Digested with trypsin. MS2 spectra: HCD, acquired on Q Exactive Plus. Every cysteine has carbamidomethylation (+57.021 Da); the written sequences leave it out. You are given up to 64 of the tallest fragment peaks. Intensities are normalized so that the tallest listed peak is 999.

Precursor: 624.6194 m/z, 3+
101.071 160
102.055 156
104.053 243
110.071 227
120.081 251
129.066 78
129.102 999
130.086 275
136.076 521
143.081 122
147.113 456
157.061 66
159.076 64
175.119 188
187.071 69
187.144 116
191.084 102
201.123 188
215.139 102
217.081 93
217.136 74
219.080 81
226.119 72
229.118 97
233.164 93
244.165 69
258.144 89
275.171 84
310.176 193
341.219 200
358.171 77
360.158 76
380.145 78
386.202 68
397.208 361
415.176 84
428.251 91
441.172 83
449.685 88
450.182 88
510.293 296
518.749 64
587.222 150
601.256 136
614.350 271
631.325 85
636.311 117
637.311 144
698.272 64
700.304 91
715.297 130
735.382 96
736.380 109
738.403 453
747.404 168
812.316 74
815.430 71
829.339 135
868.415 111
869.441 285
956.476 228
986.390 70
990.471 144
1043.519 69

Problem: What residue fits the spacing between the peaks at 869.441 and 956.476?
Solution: The two peaks differ by 87.035; this matches serine (S), residue mass 87.032.

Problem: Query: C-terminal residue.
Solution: Lysine, i.e. K.

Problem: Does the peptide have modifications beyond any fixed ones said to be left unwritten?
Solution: No reportable modification.

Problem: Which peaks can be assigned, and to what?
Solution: 129.102 = y(1)-H2O, 136.076 = immonium Y, 147.113 = y(1), 738.403 = y(6), 397.208 = y(3), 510.293 = y(4), 869.441 = y(7), 130.086 = y(1)-NH3, 104.053 = immonium M, 956.476 = y(8), 310.176 = y(2), 201.123 = internal IS, 101.071 = immonium Q, 601.256 = b(5), 829.339 = b(7), 715.297 = b(6), 191.084 = internal SM-CO, 229.118 = internal ID, 450.182 = b(8)-NH3(2+), 449.685 = b(8)-H2O(2+), 415.176 = b(7)(2+), 219.080 = internal SM, 358.171 = b(3), 360.158 = internal MID, 812.316 = b(7)-NH3, 226.119 = b(2)-NH3, 986.390 = b(9)-NH3, 1043.519 = y(9), 698.272 = b(6)-NH3

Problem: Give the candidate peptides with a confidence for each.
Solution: KNDQDNNSSMIDISYK
Conf.: 0.99